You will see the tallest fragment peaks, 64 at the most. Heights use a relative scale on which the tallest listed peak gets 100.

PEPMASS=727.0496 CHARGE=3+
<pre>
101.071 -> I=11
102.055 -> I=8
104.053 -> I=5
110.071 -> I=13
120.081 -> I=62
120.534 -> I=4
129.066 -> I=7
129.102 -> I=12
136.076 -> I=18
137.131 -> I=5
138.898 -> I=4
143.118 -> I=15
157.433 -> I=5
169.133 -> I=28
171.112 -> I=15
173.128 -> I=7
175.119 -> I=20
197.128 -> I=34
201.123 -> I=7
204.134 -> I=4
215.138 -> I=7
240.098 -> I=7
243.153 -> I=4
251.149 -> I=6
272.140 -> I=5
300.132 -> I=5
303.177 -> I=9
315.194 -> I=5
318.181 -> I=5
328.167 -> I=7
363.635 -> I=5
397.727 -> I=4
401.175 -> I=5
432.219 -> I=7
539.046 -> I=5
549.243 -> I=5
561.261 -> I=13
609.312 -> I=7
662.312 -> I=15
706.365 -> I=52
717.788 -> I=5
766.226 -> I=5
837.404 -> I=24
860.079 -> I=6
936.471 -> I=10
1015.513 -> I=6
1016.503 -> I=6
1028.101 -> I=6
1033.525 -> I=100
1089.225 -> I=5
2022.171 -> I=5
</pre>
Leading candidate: VAFTTITNQGLPVMPTFWR
Confidence: 0.90
Monoisotopic mass: 2178.1296 Da; Mass error: -1.2 ppm; Intensity explained: 65%; Backbone bonds with an ion: 8 of 18; From protein: Myb-binding protein 1A (Mybbp1a, Q7TPV4); Location: 373-391; Precursor neutral mass: 2178.127 Da; Specificity: one end was not made by the enzyme
Fragment matches: 175.12 y1, 609.31 y4, 706.37 y5, 837.40 y6, 936.47 y7, 171.11 b2, 318.18 b3, 1033.53 b10, 1015.51 b10-H2O, 1016.50 b10-NH3, 143.12 a2, 169.13 int PV-CO, 197.13 int PV, 215.14 int TI, 328.17 int PVM, 401.18 int TNQG, 101.07 Q immonium, 104.05 M immonium, 120.08 F immonium

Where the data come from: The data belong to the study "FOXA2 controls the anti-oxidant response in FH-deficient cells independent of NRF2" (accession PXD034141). The sample was prepared from Mus musculus. The sample: strain: Fh1-/- clone 1 cell line; material: cells; genotype: Fh1 knockout; time: 48 hours culture; extract: RIME immunoprecipitation, on-bead tryptic digest. Proteins were subjected to digestion with trypsin. For these measurements the instrument was Q Exactive HF and fragmentation was done by HCD.